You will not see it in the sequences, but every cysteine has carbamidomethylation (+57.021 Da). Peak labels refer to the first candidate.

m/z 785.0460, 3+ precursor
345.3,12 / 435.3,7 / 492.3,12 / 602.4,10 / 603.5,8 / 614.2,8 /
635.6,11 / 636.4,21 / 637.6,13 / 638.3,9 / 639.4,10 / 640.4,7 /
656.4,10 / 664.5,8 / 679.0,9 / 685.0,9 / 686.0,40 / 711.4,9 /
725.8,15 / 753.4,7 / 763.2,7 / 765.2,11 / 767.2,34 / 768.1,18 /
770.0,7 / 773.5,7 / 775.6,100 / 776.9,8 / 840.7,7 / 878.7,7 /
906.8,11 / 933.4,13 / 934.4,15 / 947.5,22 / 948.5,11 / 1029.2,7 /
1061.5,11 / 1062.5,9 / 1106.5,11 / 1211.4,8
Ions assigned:
mz,ion
664.5,y5+
947.5,y8+ +PGE
1061.5,y9+ +N
767.2,y14++
1106.5,b10+
948.5,y8+ 13C
Proposed peptide: TQYDEALDAVSVNPGEQIFEK [strong]
Chemical formula: C103H157N25O38
Precursor mass error: +1.7 ppm
Backbone bonds with an ion: 5 of 20
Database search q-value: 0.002
Protein match: Phosphotransferase (KP509_23G007200, A0A8T2RWN8)
Observed mass: 2352.116 Da
Residues the ladder does not order: T1-L7, D8-V10, S11-V12, P14-E16, Q17-K21

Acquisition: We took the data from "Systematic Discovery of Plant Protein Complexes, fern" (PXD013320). The sample was sourced from Ceratopteris richardii. Frozen fronds powdered, extracted in Tris/NaCl/NP40 buffer, fractionated by SEC (BioSep SEC-s4000), SP3 bead digestion with trypsin, C18 desalting, Orbitrap Fusion data-dependent CID, 75 min gradient. The sample: run type: fraction series; material: frond extract; extract: native extract, size exclusion chromatography. Cleavage enzyme: trypsin. Instrument for these spectra: Orbitrap Fusion. Expect fragment mass errors of up to 0.5 m/z.